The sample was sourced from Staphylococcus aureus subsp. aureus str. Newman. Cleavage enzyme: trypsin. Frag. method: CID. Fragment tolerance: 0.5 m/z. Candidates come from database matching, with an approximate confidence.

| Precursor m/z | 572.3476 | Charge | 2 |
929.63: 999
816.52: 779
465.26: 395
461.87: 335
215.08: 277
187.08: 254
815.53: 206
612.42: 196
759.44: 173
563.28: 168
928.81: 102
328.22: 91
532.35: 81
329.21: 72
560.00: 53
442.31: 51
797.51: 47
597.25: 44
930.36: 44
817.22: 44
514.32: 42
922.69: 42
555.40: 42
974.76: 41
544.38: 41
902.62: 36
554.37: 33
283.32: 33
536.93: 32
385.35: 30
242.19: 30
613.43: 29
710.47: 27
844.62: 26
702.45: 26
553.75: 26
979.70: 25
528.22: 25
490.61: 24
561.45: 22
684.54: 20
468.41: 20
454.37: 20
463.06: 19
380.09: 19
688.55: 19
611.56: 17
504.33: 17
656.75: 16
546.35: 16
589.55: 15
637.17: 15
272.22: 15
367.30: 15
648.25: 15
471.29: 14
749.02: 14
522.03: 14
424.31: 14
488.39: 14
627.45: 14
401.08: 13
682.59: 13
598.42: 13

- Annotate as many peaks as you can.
  242.19: y2 +SK(+8) | 329.21: y3 +S | 442.31: y4 +L | 555.40: y5 +L | 612.42: y6 +G | 759.44: y7 +F | 816.52: y8 +G | 929.63: y9 +I | 465.26: y9^2 | 215.08: b2 +TL | 328.22: b3 +I | 385.35: b4 +G | 532.35: b5 +F | 702.45: b7 +GL | 815.53: b8 +L | 902.62: b9 +S | 514.32: b5-H2O | 684.54: b7-H2O | 797.51: b8-H2O | 187.08: a2 | 561.45: a6 | 563.28: prec-H2O^2 | 613.43: y6+i

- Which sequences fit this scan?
  TLIGFGLLSSK(+8)
Assignment confidence: 0.99

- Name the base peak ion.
  The annotation at m/z 929.63 is y9, which stands for the last 9 residues (IGFGLLSSK), charge 1+.

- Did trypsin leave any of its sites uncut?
  No missed sites.

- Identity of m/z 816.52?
  Identity of m/z 816.52: y8 - the last 8 residues (GFGLLSSK), charge 1+.

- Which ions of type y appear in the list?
  y2, y3, y4, y5, y6, y7, y8 and y9.